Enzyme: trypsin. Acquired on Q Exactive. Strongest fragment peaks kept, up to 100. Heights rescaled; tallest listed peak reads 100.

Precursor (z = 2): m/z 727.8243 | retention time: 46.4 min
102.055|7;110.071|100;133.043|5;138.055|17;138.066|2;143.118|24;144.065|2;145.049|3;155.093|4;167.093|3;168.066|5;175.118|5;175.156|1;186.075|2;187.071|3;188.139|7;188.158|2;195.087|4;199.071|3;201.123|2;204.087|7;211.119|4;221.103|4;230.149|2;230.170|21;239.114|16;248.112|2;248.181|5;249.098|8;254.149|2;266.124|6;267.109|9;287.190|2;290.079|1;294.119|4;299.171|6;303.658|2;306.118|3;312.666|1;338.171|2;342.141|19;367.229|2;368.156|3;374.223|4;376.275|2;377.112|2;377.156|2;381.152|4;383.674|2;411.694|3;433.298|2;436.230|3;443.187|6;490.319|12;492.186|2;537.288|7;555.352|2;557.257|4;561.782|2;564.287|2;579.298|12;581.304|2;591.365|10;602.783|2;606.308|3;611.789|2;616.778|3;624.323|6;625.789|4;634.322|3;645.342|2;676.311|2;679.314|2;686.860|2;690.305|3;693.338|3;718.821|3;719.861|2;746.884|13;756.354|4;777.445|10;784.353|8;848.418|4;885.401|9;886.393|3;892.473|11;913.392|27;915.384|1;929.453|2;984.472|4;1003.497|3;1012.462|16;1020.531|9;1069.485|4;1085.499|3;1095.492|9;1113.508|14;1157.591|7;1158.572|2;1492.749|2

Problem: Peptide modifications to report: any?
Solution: Yep: a TMT 6/10/11-plex tag on the N-terminus and carbamidomethylation on C5.

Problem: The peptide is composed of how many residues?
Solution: Its length is 11 residues.

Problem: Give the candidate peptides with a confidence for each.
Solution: [TMT6plex]-GSYSC[Carbamidomethyl]EVTHEG (99%)

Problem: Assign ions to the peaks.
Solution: 110.071 is imm. H, 913.392 is b6, 230.170 is cleaved tag, 342.141 is y3, 1012.462 is b7, 1113.508 is b8, 885.401 is a6, 1095.492 is b8-18, 784.353 is b5, 102.055 is imm. E, 537.288 is b3, 624.323 is b4, 443.187 is y4, 133.043 is imm. C(cam), 984.472 is a7, 625.789 is b9(2+), 374.223 is b2, 756.354 is a5, 718.821 is parent-18(2+), 187.071 is y2-18, 690.305 is b10(2+), 368.156 is int(THE), 606.308 is b4-18, 616.778 is b9-18(2+), 377.112 is int(SC[Carbamidomethyl]E), 287.190 is b1

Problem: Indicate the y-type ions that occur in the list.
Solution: y3 and y4.

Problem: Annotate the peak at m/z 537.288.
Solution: The ion b3 gives the peak at m/z 537.288; it corresponds to the first 3 residues (GSY), charge 1+.